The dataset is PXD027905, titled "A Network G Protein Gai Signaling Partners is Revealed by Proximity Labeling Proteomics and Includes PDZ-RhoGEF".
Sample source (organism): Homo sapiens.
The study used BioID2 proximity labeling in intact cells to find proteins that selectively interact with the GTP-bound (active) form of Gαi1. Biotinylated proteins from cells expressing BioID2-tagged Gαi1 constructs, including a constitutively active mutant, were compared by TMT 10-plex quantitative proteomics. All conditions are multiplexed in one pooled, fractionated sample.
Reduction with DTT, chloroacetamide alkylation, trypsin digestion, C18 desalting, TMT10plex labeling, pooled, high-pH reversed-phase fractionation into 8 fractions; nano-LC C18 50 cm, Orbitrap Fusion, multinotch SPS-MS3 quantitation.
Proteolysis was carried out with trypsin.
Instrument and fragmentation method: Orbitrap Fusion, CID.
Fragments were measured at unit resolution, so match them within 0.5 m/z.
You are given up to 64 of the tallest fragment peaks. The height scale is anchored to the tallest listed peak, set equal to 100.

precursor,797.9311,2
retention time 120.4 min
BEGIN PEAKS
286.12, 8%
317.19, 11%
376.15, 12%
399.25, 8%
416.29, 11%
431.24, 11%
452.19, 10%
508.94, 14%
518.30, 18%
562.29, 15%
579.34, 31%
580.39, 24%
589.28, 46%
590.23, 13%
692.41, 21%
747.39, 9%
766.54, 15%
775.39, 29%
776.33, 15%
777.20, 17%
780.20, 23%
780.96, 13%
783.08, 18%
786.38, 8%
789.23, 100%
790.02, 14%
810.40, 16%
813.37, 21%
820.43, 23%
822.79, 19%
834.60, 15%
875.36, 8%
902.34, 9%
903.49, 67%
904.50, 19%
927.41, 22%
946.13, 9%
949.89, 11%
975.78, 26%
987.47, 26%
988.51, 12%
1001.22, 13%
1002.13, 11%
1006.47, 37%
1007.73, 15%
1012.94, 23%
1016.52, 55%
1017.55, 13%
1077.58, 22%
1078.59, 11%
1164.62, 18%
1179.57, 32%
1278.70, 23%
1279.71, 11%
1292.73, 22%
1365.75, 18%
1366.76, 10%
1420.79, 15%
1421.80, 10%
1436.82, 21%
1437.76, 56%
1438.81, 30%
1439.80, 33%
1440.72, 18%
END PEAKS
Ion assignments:
416.29: y3+
579.34: y4+
692.41: y5+
820.43: y6+
1006.47: y7+
1077.58: y8+
1164.62: y9+
1278.70: y10+
317.19: b1+
431.24: b2+
518.30: b3+
589.28: b4+
775.39: b5+
903.49: b6+
1016.52: b7+
1179.57: b8+
1292.73: b9+
1420.79: b10+
286.12: y2-NH3+
399.25: y3-NH3+
562.29: y4-NH3+
747.39: a5+
789.23: prec-H2O++
590.23: b4+ isotope
776.33: b5+ isotope
904.50: b6+ isotope
1017.55: b7+ isotope
1078.59: y8+ isotope
1279.71: y10+ isotope
1421.80: b10+ isotope
Putative IDs: {"[+229.1629]-SNSAWQIYLQR": 0.99}
Molecular formula: C69[13C]4H112N19[15N]O20; Monoisotopic mass: 1593.8466 Da; Intensity explained: 54%; From protein: Misshapen-like kinase 1 (MINK1, Q8N4C8); Position in protein: 699-709; Species: Homo sapiens